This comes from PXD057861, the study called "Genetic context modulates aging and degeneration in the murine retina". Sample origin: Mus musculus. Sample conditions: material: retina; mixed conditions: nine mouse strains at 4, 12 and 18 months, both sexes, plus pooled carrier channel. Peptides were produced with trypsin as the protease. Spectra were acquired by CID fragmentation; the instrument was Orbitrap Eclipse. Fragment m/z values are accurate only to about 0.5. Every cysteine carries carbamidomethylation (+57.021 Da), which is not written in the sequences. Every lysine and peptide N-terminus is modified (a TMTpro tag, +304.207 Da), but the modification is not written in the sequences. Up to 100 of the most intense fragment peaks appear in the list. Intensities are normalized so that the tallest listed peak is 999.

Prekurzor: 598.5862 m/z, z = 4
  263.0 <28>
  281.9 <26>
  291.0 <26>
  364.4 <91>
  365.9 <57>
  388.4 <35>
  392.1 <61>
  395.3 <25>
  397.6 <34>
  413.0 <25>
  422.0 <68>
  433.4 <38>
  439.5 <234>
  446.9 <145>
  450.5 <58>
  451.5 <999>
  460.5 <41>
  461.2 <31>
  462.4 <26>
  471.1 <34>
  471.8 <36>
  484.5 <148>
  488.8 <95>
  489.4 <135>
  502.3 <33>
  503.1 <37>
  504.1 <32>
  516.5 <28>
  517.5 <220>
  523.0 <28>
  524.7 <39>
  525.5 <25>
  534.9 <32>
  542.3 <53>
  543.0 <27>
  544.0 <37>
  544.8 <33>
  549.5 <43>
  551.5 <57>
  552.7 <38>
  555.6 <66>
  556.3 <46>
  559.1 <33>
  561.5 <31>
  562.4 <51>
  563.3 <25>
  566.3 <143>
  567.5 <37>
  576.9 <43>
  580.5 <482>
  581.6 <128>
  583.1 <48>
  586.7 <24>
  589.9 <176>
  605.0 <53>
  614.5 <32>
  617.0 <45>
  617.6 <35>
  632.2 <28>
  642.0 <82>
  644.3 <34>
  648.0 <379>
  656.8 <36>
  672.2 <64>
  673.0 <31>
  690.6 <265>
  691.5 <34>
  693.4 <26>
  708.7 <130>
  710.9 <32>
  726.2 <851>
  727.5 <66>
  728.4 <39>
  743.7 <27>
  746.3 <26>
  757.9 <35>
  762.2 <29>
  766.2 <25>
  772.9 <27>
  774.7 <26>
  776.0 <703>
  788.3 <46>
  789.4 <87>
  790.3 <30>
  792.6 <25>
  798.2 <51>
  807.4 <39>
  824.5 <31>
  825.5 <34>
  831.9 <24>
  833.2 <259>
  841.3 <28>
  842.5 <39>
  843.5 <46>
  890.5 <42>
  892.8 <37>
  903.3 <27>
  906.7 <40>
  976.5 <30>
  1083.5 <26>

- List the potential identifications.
  #1 ALLQM(ox)VQQFAVDFEK, probability 99%

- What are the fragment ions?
  451.5 y1; 726.2 b10^2; 580.5 y2; 690.6 b9^2; 833.2 b12^2; 439.5 b5^2; 489.4 b2; 708.7 y9^2; 581.6 y2+i; 488.8 b6^2; 364.4 y3^2; 727.5 y3; 728.4 y3+i; 842.5 y4

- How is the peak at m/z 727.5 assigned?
  The ion y3 gives the peak at m/z 727.5; it corresponds to the last 3 residues (FEK), charge 1+.

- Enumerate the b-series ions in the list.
  b2, b5, b6, b9, b10 and b12.

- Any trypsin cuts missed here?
  Count: 0.

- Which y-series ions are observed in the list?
  y1, y2, y3, y4 and y9.